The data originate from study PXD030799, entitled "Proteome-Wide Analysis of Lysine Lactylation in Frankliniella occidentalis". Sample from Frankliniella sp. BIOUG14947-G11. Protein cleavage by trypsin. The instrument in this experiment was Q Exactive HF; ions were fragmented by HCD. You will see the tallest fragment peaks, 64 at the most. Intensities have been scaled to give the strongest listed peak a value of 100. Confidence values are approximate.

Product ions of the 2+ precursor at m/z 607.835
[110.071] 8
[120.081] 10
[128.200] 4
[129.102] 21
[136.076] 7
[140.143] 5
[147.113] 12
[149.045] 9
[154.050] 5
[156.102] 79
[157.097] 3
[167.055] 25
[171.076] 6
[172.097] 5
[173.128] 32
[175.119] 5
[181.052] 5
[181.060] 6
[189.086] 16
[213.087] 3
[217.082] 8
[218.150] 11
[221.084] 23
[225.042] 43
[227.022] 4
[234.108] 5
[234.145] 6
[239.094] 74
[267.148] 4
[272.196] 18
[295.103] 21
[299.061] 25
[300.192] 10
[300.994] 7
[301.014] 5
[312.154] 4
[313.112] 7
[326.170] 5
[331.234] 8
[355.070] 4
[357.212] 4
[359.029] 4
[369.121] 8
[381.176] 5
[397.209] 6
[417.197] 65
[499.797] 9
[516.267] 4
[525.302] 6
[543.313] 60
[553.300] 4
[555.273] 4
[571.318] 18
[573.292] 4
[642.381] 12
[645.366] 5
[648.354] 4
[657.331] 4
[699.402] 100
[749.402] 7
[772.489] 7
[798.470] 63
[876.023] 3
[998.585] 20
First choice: SEK[Lactyl]VGVPDLAK
Assignment confidence: good
Elemental formula: C53H91N13O19
Calculated monoisotopic mass: 1213.6554 Da
Cleavages seen: 8 of 10
Fragment ions: y1-H2O (129.102); y1 (147.113); internal VG (157.097); a2 (189.086); internal PD (213.087); b2 (217.082); y2 (218.150); internal K[Lactyl]V-CO (272.196); internal K[Lactyl]V (300.192); internal VPD (312.154); internal PDL (326.170); y3 (331.234); internal K[Lactyl]VG (357.212); internal PDLA (397.209); b3 (417.197); y9²⁺ (499.797); b4 (516.267); y5-H2O (525.302); y5 (543.313); b5-H2O (555.273); b5 (573.292); y6 (642.381); y7 (699.402); y8 (798.470); y9 (998.585)